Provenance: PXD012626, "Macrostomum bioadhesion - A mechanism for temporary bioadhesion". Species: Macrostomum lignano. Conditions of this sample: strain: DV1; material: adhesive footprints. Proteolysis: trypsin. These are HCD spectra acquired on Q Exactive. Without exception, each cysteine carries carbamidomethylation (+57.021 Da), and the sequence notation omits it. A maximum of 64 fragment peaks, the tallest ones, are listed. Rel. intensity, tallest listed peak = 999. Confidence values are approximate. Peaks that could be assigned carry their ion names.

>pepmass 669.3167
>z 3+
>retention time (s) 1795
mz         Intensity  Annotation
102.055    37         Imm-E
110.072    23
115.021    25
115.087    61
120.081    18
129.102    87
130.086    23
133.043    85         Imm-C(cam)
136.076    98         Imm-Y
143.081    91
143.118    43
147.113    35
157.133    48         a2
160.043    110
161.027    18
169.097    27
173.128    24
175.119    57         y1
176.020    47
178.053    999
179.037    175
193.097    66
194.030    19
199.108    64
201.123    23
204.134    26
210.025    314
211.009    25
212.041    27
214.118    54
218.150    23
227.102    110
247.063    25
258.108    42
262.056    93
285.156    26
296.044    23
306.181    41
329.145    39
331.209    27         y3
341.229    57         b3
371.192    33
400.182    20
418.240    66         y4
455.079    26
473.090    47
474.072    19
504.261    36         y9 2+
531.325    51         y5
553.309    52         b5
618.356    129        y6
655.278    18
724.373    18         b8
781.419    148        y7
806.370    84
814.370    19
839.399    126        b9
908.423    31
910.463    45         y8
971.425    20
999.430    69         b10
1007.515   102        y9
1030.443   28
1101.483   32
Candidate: AIRPN[+0.9840]GGGDCPEYSLSGVR (95%)
Modifications: deamidation on N5 | Formula: C83H132N26O30S | Precursor error: -2.0 ppm | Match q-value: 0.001 | Precursor neutral mass: 2004.928 Da